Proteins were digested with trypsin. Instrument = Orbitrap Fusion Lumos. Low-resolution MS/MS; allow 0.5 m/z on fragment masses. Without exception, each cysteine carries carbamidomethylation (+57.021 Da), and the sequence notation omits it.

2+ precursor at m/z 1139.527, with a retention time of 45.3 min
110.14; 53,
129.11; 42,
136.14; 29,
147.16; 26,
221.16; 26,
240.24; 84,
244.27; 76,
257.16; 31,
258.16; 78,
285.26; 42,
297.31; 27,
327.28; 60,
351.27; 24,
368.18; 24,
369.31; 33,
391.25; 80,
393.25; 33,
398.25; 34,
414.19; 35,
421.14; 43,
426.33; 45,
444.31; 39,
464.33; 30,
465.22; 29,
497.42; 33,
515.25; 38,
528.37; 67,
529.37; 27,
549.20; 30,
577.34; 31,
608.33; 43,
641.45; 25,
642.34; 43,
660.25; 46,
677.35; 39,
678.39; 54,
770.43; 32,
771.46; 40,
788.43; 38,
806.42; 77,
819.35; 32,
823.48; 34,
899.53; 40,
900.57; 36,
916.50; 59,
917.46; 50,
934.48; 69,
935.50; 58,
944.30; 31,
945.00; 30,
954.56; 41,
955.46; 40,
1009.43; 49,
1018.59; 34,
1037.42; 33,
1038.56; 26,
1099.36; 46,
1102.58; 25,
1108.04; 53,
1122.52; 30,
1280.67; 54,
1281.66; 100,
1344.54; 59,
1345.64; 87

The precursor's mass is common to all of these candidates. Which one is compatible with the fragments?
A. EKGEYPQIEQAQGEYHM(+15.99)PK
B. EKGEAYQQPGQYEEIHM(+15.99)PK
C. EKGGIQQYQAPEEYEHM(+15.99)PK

The answer is B.

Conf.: confident
Ion assignments: 147.16 is y1 | 244.27 is y2 | 391.25 is y3 | 528.37 is y4 | 641.45 is y5 | 770.43 is y6 | 899.53 is y7 | 1344.54 is y11 | 258.16 is b2 | 444.31 is b4 | 515.25 is b5 | 678.39 is b6 | 806.42 is b7 | 934.48 is b8 | 129.11 is y1-H2O | 297.31 is b3-H2O | 788.43 is b7-H2O | 916.50 is b8-H2O | 110.14 is H immonium | 136.14 is Y immonium | 529.37 is y4 iso1